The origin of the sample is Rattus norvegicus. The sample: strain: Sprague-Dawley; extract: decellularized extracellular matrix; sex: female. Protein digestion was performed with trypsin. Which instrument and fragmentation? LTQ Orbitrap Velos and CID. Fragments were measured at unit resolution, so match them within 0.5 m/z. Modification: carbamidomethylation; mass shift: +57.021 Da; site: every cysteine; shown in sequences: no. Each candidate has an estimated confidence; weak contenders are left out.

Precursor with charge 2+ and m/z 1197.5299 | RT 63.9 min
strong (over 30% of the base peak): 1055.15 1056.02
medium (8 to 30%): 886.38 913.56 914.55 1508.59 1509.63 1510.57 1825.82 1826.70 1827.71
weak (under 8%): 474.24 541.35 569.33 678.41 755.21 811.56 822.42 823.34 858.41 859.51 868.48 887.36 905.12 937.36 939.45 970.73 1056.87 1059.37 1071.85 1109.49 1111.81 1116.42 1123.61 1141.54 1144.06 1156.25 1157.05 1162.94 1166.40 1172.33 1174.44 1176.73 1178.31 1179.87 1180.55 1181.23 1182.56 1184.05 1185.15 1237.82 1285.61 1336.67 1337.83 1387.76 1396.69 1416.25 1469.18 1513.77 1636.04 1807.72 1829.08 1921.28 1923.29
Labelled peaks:
| m/z | ion |
|---|---|
| 474.24 | y4 |
| 678.41 | y6 |
| 822.42 | y8 |
| 937.36 | y9 |
| 1109.49 | y11 |
| 1508.59 | y15 |
| 1825.82 | y18 |
| 913.56 | y18^2+ |
| 1055.15 | y21^2+ |
| 569.33 | b6 |
| 886.38 | b9 |
| 1285.61 | b13 |
| 1807.72 | y18-H2O |
| 868.48 | b9-H2O |
| 541.35 | a6 |
| 858.41 | a9 |
| 823.34 | y8 isotope |
| 887.36 | b9 isotope |
| 1509.63 | y15 isotope |
| 1826.70 | y18 isotope |
Match: DGIP(ox)GLP(ox)GFP(ox)GTQGDDGSGFP(ox)GER (prob. 40%)
Neutral mass: 2393.045 Da